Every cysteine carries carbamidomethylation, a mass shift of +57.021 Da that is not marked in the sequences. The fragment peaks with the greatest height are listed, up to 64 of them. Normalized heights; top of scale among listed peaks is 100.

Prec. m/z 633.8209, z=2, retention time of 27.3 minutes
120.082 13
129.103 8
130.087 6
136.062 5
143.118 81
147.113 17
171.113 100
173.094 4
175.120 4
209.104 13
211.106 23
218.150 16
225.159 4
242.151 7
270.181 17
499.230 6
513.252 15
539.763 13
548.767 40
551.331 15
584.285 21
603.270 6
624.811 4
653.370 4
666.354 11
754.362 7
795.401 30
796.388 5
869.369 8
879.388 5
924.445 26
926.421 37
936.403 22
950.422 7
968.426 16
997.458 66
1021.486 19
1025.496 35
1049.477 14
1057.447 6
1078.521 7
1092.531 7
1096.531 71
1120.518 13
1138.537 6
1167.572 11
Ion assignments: y(1) +K (147.113); y(4) +TFR (551.331); y(5) +D (666.354); y(6) +E (795.401); y(7) +E (924.445); y(8) +T (1025.496); y(8) 2+ (513.252); y(9) +A (1096.531); y(9) 2+ (548.767); b(2) +GI (171.113); b(3) +A (242.151); b(10) (1120.518); y(1)-H2O (129.103); y(1)-NH3 (130.087); y(9)-H2O (1078.521); y(9)-H2O 2+ (539.763); a(2) (143.118); a(10) (1092.531); precursor-H2O 2+ (624.811); int AT (173.094); imm F (120.082)
Plausible peptides:
  GIATEEDTFRK (firm, 99%)
Mods: none | Formula: C54H87N15O20 | Theoretical neutral mass: 1265.6252 Da | Share of listed intensity explained: 60% | Cleavages seen: 7 of 10 | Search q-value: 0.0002 | Protein's organism: Brucella abortus | Observed mass: 1265.627 Da

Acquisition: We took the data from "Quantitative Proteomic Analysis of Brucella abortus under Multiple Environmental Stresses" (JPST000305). Biological source: Brucella abortus. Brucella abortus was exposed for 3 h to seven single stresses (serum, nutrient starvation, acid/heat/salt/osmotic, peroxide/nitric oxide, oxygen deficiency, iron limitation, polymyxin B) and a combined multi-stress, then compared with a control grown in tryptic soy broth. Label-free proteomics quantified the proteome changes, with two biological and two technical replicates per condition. Experimental condition: strain: 104-M; material: cells. Digestion was done with trypsin. What were the spectra measured on? Q Exactive.